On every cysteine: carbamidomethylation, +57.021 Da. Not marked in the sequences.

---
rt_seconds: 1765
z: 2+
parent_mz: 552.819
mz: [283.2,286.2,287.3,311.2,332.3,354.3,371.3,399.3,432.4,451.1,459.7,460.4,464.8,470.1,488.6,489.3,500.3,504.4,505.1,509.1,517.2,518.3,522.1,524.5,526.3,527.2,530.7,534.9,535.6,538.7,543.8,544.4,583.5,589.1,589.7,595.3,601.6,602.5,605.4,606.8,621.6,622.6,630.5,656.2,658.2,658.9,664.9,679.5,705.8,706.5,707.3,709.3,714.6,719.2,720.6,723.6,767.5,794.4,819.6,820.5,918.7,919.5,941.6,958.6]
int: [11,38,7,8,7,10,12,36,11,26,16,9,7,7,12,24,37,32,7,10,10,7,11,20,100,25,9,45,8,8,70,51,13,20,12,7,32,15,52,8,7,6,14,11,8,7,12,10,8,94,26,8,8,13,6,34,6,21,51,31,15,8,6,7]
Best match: GEVLTTPLFK
Confidence: 99%
Mods: none; Molecular formula: C52H85N11O15; Protein match: Uma2 family endonuclease (B2M23_05945, A0AAC9W1X5); Residues: 161-170; Species: Eubacterium limosum
What each peak is:
- y6, 706.5
- precursor-H2O 2+, 543.8
- y5, 605.4
- y7, 819.6
- b3, 286.2
- b5, 500.3
- b4, 399.3
- y4, 504.4
- y7 M+1, 820.5
- y6 M+1, 707.3
- y9 2+, 524.5
- y8, 918.7
- b6-H2O, 583.5
- a4, 371.3
- y8 M+1, 919.5
- b9, 958.6
- b9-NH3, 941.6

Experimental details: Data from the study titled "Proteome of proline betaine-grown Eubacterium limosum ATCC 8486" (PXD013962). Taxon: Eubacterium limosum. Recorded for this sample: strain: ATCC 8486; material: cells; medium: defined medium with 50 mM proline betaine; treatment: growth substrate proline betaine. Digestion: trypsin. Instrument | Orbitrap Fusion. The fragment scans are low resolution (about ±0.5 m/z).